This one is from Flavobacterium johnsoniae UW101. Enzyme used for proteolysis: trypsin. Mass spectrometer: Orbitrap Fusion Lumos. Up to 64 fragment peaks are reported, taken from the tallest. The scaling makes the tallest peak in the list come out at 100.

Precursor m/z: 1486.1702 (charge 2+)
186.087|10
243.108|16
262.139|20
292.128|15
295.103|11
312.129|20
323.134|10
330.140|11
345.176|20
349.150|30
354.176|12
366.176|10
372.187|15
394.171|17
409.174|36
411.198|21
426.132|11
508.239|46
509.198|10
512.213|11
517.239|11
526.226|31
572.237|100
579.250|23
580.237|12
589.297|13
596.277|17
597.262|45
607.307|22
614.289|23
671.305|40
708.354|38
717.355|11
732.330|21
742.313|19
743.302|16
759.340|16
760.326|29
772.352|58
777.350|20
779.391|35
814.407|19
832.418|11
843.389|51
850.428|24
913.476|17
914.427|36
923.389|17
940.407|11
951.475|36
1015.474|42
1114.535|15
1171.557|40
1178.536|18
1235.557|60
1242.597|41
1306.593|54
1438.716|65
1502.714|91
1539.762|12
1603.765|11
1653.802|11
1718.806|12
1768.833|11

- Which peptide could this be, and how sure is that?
  GNASVNAYYQADNTPVAGYTAATVYM(ox)DK (0.99)

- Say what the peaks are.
    262.139 y2
  409.174 y3
  572.237 y4
  671.305 y5
  772.352 y6
  843.389 y7
  914.427 y8
  1015.474 y9
  1178.536 y10
  1235.557 y11
  1306.593 y12
  1502.714 y14
  1603.765 y15
  243.108 b3
  330.140 b4
  614.289 b7
  777.350 b8
  940.407 b9
  345.176 y3-CH4SO
  508.239 y4-CH4SO
  607.307 y5-CH4SO
  708.354 y6-CH4SO
  779.391 y7-CH4SO
  850.428 y8-CH4SO
  951.475 y9-CH4SO
  1114.535 y10-CH4SO
  1171.557 y11-CH4SO
  1242.597 y12-CH4SO
  1438.716 y14-CH4SO
  1539.762 y15-CH4SO
  1653.802 y16-CH4SO
  1768.833 y17-CH4SO
  312.129 b4-H2O
  411.198 b5-H2O
  526.226 b6-NH3
  596.277 b7-H2O
  597.262 b7-NH3
  759.340 b8-H2O
  760.326 b8-NH3
  923.389 b9-NH3
  186.087 internal-NA
  292.128 internal-YQ
  349.150 internal-NAY
  372.187 internal-NASV
  426.132 internal-YM(ox)D
  512.213 internal-NAYY
  589.297 internal-PVAGYT

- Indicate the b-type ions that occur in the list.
  b3, b4, b7, b8 and b9.

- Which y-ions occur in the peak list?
  y2, y3, y4, y5, y6, y7, y8, y9, y10, y11, y12, y14 and y15.

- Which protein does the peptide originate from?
  SusC-like TonB-dependent receptor (Fjoh_0736, A5FLZ8), residues 766 to 793.

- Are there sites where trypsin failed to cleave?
  None present.